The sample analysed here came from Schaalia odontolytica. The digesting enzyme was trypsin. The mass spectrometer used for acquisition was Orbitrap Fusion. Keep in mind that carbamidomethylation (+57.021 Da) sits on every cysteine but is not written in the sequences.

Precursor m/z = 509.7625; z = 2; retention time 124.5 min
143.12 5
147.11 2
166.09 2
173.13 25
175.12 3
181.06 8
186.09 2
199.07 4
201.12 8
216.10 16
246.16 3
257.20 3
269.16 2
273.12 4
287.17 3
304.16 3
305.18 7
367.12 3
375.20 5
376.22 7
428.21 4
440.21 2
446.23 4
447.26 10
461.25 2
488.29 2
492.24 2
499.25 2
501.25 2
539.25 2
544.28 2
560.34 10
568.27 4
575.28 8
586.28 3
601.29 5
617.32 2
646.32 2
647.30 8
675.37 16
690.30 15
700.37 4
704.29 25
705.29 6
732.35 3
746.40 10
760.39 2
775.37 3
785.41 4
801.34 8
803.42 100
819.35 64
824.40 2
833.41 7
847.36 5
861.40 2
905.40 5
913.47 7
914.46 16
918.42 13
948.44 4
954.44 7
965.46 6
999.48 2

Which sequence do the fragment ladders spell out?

The precursor m/z of 509.7625 at charge 2+ translates to a neutral mass of 1017.510 Da.

Starting from water plus a proton (19.018), the y series reads from the C-terminus:
y1 147.11: +128.09 = K
y3 305.18: +158.07 = tentatively A + S, or G + T, order unknown
y4 376.22: +71.04 = A
y5 447.26: +71.04 = A
y6 560.34: +113.08 = L/I
y7 675.37: +115.03 = D
y8 746.40: +71.03 = A
y9 803.42: +57.02 = G
Delta mass, final y ion to intact peptide (MH+): 215.10 = tentatively N + T, or Q + S, order unknown

The b ladder begins at 1.007 (a proton) and is read from the N-terminus:
b2 216.10: +215.09 = tentatively N + T, or Q + S, order unknown
b3 273.12: +57.02 = G

That gives <215.09>GADLAA<158.07>K; these steps do not settle the rest. Mass does not tell L from I, so L stands for either.

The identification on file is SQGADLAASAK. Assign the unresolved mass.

215.09 = SQ (calculated 215.091)
158.07 = SA (calculated 158.069)
Calculated mass 1017.509 Da; observed 1017.510 Da.

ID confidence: very strong
Identified fragments: 803.42 = y9 | 675.37 = y7 | 914.46 = y10-NH3 | 216.10 = b2 | 447.26 = y5 | 560.34 = y6 | 746.40 = y8 | 201.12 = y2-NH3 | 913.47 = y10-H2O | 305.18 = y3 | 376.22 = y4 | 199.07 = b2-NH3 | 273.12 = b3 | 785.41 = y9-H2O | 287.17 = y3-H2O | 501.25 = parent-NH3 2+ | 147.11 = y1 | 186.09 = QG internal